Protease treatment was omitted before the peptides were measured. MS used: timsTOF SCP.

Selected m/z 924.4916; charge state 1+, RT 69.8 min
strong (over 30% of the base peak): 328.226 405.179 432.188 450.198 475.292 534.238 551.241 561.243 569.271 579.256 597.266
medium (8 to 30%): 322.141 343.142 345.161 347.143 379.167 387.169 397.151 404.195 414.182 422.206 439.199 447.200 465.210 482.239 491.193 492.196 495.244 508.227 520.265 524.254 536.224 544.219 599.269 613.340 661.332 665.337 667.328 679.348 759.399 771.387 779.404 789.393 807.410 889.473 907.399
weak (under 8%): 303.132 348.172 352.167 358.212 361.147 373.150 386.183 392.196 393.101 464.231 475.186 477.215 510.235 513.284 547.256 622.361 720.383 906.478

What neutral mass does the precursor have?
From (m/z − 1.00728) × 1 we get 923.484 Da.

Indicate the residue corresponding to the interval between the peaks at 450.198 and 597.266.
Difference 147.068, in line with phenylalanine (F) (residue mass 147.068).

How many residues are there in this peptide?
9 residues long.

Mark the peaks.
y3 +PLV 328.226; y4 +F 475.292; y5 +F 622.361; b4 303.132; b5 +F 450.198; b6 +F 597.266; b8 +PL 807.410; b5-H2O 432.188; b6-H2O 579.256; b8-H2O 789.393; a5 422.206; a6 569.271; a8 779.404; precursor-H2O 906.478; int SSF 322.141; int FPL 358.212; int FFP 392.196

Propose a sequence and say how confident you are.
GASSFFPLV
ID confidence: almost certain, 99%
Close rivals: none in contention

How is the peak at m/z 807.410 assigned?
The signal at m/z 807.410 corresponds to b8, namely the first 8 residues (GASSFFPL), charge 1+.

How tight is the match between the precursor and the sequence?
Calculation gives m/z 924.4825, hence an error of +9.8 ppm.

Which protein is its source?
Activin receptor type-1B (ACVR1B, P36896), residues 6 to 14.